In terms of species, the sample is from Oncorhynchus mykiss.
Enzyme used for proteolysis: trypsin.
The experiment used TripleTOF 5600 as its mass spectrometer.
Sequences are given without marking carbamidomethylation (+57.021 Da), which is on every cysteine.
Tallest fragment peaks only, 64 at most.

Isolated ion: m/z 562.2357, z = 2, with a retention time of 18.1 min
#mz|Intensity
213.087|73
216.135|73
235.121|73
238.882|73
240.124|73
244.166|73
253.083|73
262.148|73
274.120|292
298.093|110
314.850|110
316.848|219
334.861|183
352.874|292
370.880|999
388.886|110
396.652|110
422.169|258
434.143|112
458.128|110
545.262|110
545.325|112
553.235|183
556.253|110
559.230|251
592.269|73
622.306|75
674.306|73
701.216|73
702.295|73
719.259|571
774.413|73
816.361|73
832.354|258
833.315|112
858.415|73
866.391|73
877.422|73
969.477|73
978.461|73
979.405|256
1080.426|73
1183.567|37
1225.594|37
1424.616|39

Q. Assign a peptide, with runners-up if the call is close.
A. GSFICHCDK
Probability: 0.99
Competing matches: nothing close

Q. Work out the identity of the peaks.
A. 274.12 = b3-H2O; 422.17 = y3; 458.13 = int CHC; 553.24 = prec-H2O++; 559.23 = y4; 674.31 = a6; 702.30 = b6; 719.26 = y5; 832.35 = y6; 979.41 = y7